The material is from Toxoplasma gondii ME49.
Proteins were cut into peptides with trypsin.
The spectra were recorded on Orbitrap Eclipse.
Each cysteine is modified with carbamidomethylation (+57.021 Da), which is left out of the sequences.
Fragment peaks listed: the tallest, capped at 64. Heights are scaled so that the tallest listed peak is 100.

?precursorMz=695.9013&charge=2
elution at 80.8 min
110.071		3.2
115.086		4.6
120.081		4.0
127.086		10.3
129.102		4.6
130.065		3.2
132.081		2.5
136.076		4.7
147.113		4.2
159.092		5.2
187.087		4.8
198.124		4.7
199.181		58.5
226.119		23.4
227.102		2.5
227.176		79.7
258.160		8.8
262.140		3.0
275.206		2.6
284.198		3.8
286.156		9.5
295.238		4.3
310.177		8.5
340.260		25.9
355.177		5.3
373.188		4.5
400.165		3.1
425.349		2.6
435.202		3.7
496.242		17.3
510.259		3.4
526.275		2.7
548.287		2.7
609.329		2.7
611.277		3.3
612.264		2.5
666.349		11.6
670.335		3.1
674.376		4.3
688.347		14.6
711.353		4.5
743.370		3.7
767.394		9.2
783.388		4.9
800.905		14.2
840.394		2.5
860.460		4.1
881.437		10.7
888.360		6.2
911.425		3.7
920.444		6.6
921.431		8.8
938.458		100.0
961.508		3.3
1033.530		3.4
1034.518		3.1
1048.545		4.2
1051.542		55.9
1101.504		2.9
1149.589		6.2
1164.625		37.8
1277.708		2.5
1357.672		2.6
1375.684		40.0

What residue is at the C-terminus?
Lysine, i.e. K.

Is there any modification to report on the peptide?
Nope.

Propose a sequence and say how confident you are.
LLLIGNTGIGEYK (0.99)

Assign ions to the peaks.
y1-18 = 129.102, imm(Y) = 136.076, y1 = 147.113, a2 = 199.181, b2 = 227.176, int LIG = 284.198, y2 = 310.177, b3 = 340.260, y4 = 496.242, y10^2+ = 526.275, y5 = 609.329, y6 = 666.349, y7 = 767.394, y8 = 881.437, y9-18 = 920.444, y9-17 = 921.431, y9 = 938.458, y10-18 = 1033.530, y10-17 = 1034.518, y10 = 1051.542, y11 = 1164.625, y12 = 1277.708
Apparently also in the isolation window: VWSLPQPETSTWLNGDKK (3+), giving y2 = 275.206, b2 = 286.156, b3 = 373.188, y7 = 860.460, y8 = 961.508, y9 = 1048.545, y10 = 1149.589, y12 = 1375.684